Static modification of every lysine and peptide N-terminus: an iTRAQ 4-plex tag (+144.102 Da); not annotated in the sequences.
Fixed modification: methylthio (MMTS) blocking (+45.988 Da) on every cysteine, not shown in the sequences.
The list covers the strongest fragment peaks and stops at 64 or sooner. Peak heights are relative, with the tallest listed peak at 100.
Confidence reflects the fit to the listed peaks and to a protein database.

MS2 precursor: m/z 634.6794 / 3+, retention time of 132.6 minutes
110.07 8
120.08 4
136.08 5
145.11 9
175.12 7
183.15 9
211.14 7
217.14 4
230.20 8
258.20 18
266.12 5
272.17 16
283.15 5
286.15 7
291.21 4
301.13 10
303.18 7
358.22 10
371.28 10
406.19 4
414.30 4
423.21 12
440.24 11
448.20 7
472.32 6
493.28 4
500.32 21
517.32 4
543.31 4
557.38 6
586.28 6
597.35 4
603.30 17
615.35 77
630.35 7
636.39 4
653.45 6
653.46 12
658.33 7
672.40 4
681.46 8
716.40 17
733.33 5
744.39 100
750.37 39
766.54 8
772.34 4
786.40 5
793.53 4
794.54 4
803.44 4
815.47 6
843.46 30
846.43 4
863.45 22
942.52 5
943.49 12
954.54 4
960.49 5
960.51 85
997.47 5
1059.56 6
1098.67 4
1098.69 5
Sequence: LLEDEVVPLFYHQR
Reliability: confident
Elemental formula: C86[13C]3H136N21[15N]O24
Error: -0.3 ppm
Intensity explained: 77%
Bond coverage: 13 of 13
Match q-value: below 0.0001
From protein: Alpha-glucan family phosphorylase (DN052_00435, A0A2W1KGM1)
Observed mass: 1901.016 Da
Order not shown by the fragments: none
Peak labels: b5 = 744.39, y7 = 960.51, b4 = 615.35, y5 = 750.37, b6 = 843.46, y6 = 863.45, b3 = 500.32, b1 = 258.20, y4 = 603.30, y3-NH3 = 423.21, y7-NH3 = 943.49, y3 = 440.24, b2 = 371.28, internal YH = 301.13, cleaved tag = 145.11, internal PL-CO = 183.15, imm. H = 110.07, a1 = 230.20, y1 = 175.12, internal FYH = 448.20, y2 = 303.18, internal PLFYH = 658.33, internal PL = 211.14, y2-NH3 = 286.15, y8 = 1059.56, y4-NH3 = 586.28, a3 = 472.32, imm. Y = 136.08, internal PLFYHQ = 786.40, b7 = 942.52, y5-NH3 = 733.33, imm. F = 120.08, b4-H2O = 597.35, y6-NH3 = 846.43

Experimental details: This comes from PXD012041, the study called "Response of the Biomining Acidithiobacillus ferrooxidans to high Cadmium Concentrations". This one is from Acidithiobacillus ferrooxidans ATCC 53993. Proteins were cut into peptides with trypsin. Data were collected on TripleTOF 5600.